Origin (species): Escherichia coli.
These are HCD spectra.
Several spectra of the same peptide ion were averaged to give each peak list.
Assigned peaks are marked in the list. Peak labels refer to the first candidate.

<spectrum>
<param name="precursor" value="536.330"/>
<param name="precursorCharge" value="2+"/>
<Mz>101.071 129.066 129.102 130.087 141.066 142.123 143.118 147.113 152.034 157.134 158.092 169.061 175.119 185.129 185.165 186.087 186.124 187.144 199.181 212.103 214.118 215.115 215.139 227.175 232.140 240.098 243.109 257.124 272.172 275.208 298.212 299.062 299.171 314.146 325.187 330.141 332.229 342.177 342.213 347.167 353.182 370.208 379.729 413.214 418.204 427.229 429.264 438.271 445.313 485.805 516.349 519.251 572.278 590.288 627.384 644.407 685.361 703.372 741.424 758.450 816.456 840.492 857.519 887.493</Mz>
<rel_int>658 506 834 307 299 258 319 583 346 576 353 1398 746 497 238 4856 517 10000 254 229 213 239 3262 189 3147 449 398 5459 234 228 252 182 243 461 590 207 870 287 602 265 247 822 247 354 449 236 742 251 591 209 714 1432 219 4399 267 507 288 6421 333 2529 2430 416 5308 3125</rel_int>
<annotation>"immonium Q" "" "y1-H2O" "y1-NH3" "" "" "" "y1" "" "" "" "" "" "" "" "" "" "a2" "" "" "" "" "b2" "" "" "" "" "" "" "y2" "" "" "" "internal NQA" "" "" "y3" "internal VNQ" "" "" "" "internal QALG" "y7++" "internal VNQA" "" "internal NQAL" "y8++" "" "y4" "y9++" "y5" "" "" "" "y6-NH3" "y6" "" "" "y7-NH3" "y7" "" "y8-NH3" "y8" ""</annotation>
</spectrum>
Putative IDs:
* TIVNQALGKK	0.99
PTMs: none
Elemental formula: C47H86N14O14
Calculated mass: 1070.6448 Da
Cleavages seen: 9 of 9